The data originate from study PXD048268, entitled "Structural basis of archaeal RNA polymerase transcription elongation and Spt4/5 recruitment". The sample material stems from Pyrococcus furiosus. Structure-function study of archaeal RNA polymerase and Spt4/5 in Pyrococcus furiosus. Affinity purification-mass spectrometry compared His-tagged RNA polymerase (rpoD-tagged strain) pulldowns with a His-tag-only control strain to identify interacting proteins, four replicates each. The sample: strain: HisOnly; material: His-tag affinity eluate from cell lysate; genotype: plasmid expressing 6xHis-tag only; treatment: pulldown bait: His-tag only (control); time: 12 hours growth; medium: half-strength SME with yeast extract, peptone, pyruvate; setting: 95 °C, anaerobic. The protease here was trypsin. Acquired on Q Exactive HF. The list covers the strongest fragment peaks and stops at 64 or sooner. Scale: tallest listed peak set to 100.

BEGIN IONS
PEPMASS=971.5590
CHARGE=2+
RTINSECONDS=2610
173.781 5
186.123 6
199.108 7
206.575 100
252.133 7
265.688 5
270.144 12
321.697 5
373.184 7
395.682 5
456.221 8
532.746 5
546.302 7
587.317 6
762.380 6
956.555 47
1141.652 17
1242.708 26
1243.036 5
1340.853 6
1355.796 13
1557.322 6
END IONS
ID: TPAFGIITGKPLSIGGSLGR
Certainty: 0.90
Competing matches: none in contention
Mods: none | Chemical formula: C88H148N24O25 | Calculated monoisotopic mass: 1941.1047 Da | Mass error: -0.7 ppm | Matched intensity: 52% | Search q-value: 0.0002 | Order not shown by the fragments: T1-P2, F4-I6, G9-K10, P11-I14, G15-R20
Fragment annotation: 186.123 internal GK, 199.108 b2, 252.133 b3-H2O, 270.144 b3, 373.184 internal PAFG, 456.221 b5-H2O, 546.302 y6, 587.317 b6, 956.555 y10, 1141.652 y12, 1242.708 y13, 1355.796 y14